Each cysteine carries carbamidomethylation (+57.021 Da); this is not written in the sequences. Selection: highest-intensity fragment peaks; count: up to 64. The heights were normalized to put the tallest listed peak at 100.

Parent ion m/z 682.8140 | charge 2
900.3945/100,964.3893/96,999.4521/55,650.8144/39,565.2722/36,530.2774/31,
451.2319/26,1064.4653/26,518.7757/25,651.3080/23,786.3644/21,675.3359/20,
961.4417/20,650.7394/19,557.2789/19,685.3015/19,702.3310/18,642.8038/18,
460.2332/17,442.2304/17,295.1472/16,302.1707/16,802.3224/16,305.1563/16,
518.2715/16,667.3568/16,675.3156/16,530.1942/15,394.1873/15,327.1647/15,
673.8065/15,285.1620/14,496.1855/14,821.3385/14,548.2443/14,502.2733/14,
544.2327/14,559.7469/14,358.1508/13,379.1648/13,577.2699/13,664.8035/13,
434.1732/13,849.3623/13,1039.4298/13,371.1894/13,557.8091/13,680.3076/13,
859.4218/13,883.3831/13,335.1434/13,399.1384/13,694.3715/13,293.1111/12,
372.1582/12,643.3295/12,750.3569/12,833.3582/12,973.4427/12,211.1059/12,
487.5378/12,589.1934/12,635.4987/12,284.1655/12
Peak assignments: 302.1707 -> b3+, 305.1563 -> y2-NH3+, 451.2319 -> y3+, 548.2443 -> y4-NH3+, 565.2722 -> y4+, 650.8144 -> prec-CH4SO++, 673.8065 -> prec-H2O++, 685.3015 -> y5-NH3+, 702.3310 -> y5+, 849.3623 -> y6+, 900.3945 -> y7-CH4SO+, 964.3893 -> y7+
Proposed sequence: STIVDM[Oxidation]HNEFR
Reliability: confident
Alternatives: none
Calculated monoisotopic mass: 1363.6190 Da
Matched intensity: 33%
Cleavages seen: 6 of 10
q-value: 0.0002
Source protein: Peptidase inhibitor 16-like isoform X1 (LOC113065830, A0A6P6M977)
Location: 29-39
Neutral mass: 1363.613 Da
Residues whose order the peaks leave open: S1-I3, E9-R11

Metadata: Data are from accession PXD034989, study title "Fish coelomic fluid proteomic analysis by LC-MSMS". The protease used was trypsin. Spectrometer: timsTOF Pro.